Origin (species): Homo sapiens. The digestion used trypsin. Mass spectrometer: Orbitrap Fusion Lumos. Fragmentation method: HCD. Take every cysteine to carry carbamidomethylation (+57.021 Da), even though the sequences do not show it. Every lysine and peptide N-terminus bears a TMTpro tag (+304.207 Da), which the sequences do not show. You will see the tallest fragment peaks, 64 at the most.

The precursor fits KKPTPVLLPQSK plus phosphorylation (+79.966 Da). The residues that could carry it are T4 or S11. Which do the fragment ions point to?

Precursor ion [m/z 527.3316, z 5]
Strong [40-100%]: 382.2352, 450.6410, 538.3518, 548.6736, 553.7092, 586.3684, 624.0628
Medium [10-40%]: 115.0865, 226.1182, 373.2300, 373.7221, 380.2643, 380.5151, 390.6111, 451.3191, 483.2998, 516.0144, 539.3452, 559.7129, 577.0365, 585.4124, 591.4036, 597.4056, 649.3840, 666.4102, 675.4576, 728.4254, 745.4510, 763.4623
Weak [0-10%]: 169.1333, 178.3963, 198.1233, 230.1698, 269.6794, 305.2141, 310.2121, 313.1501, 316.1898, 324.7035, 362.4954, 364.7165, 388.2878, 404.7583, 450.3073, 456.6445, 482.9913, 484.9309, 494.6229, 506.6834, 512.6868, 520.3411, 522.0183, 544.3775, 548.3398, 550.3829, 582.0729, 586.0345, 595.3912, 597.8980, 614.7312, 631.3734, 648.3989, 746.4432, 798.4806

Modification at T4 explains y2 at 538.3518, b6^3 at 548.6736 and b7^3 at 586.3684; modification at S11 does not. Position of the modification: T4. Written out: KKPT[+79.9663]PVLLPQSK.

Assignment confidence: 99%
Annotation: 198.1233 -> int PQ-CO, 226.1182 -> int PQ, 269.6794 -> y2^2, 305.2141 -> cleaved tag, 310.2121 -> int PVL, 313.1501 -> int PQS, 324.7035 -> y3-H2O^2, 373.2300 -> y4-H2O^2, 373.7221 -> y4-NH3^2, 382.2352 -> y4^2, 390.6111 -> b2^3, 451.3191 -> y1, 483.2998 -> b4^3, 520.3411 -> y2-H2O, 538.3518 -> y2, 548.6736 -> b6^3, 585.4124 -> b2^2, 586.3684 -> b7^3, 624.0628 -> b8^3, 648.3989 -> y3-H2O, 649.3840 -> y3-NH3, 666.4102 -> y3, 675.4576 -> b4-H3PO4^2, 745.4510 -> y4-H2O, 746.4432 -> y4-NH3, 763.4623 -> y4